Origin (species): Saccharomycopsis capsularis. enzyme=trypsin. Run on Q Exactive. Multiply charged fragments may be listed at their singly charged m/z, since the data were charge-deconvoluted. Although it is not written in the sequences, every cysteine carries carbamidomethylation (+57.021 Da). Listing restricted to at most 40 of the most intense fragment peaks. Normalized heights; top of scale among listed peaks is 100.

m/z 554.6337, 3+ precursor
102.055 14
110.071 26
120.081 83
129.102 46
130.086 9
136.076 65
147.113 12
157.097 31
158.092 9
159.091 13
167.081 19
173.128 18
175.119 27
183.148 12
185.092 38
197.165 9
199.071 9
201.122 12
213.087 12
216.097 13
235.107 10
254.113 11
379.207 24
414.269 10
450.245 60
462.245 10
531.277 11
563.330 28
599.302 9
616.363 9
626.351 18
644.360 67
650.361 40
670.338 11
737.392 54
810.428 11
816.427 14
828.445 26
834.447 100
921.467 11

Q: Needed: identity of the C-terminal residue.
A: R, arginine.

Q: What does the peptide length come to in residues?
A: Residues: 16.

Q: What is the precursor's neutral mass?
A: 1660.879 Da, found by subtracting 1.00728 from the m/z and multiplying the difference by 3.

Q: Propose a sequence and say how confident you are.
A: KLSDSLPSPSSLAGFR
Confidence: 99%
Other candidates: -

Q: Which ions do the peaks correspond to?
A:
* 175.119 = y1
* 379.207 = y3
* 450.245 = y4
* 563.330 = y5
* 650.361 = y6
* 737.392 = y7
* 834.447 = y8
* 531.277 = b5
* 644.360 = b6
* 828.445 = b8
* 158.092 = y1-NH3
* 816.427 = y8-H2O
* 626.351 = b6-H2O
* 810.428 = b8-H2O
* 616.363 = a6
* 157.097 = int. PS-CO
* 167.081 = int. PS-H2O
* 173.128 = int. LS-CO
* 185.092 = int. PS
* 201.122 = int. LS
* 120.081 = imm. F